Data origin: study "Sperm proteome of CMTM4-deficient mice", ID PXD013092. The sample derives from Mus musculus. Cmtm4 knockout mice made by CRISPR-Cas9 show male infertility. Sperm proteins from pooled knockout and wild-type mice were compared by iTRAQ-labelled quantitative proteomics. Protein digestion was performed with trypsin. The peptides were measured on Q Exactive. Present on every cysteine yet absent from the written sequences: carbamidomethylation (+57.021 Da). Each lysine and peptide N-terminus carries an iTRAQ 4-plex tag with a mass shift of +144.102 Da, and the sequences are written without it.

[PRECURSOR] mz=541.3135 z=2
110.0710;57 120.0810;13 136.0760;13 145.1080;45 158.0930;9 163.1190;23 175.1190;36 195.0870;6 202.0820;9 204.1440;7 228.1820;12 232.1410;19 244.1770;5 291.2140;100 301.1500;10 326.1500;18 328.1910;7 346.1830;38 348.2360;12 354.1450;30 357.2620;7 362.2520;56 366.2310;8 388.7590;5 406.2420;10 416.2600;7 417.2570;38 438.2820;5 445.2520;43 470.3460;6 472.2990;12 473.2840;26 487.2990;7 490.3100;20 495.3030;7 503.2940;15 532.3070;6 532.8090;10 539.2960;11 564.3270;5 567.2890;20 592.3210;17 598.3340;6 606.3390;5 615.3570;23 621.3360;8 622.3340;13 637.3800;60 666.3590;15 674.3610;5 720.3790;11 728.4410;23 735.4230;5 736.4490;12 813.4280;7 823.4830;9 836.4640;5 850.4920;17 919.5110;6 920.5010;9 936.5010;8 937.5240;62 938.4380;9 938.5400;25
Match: SNVFQAK
Assignment confidence: 0.99
Close rivals: none close
Mods: only the fixed ones
Formula: C43[13C]6H80N12[15N]2O13
Calculated monoisotopic mass: 1080.6171 Da
Error: -4.3 ppm
Backbone bonds with an ion: 6 of 6
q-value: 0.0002
Protein: DDB1- and CUL4-associated factor 8 (Dcaf8, Q8N7N5)
Residues: 231-237
Protein's organism: Mus musculus
Neutral mass: 1080.612 Da
Ion assignments:
| m/z | ion |
|---|---|
| 120.0810 | immonium F |
| 145.1080 | tag ion |
| 204.1440 | a1 |
| 232.1410 | b1 |
| 291.2140 | y1 |
| 346.1830 | b2 |
| 362.2520 | y2 |
| 417.2570 | a3 |
| 445.2520 | b3 |
| 472.2990 | y3-H2O |
| 473.2840 | y3-NH3 |
| 490.3100 | y3 |
| 532.3070 | p-H2O(2+) |
| 564.3270 | a4 |
| 592.3210 | b4 |
| 637.3800 | y4 |
| 720.3790 | b5 |
| 736.4490 | y5 |
| 850.4920 | y6 |